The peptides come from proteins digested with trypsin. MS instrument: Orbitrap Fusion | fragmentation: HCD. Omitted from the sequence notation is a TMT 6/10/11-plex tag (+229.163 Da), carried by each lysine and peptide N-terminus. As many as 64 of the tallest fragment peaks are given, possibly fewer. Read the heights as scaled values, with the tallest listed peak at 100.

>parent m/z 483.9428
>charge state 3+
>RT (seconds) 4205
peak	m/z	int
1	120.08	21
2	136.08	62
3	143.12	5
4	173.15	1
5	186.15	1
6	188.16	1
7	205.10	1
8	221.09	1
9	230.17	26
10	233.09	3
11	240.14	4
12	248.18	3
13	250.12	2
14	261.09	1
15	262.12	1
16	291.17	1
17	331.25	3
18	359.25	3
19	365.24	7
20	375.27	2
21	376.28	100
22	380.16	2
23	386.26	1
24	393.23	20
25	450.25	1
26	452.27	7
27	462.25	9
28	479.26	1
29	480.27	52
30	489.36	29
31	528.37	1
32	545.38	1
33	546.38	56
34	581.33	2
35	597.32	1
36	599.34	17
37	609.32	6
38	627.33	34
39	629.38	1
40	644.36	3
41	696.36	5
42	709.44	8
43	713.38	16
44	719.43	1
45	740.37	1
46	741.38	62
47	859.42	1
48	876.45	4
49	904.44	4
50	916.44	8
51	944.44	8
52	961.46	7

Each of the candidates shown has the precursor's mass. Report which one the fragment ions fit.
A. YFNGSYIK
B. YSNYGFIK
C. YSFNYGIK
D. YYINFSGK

Pick C, YSFNYGIK.

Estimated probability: 99%
Labelled peaks: 120.08 [F immonium] | 136.08 [Y immonium] | 221.09 [YG internal] | 230.17 [whole tag] | 262.12 [FN internal] | 359.25 [y1-NH3] | 365.24 [a1] | 376.28 [y1] | 393.23 [b1] | 452.27 [a2] | 462.25 [b2-H2O] | 480.27 [b2] | 489.36 [y2] | 528.37 [y3-H2O] | 546.38 [y3] | 599.34 [a3] | 609.32 [b3-H2O] | 627.33 [b3] | 709.44 [y4] | 713.38 [a4] | 741.38 [b4] | 876.45 [a5] | 904.44 [b5] | 944.44 [b6-NH3] | 961.46 [b6]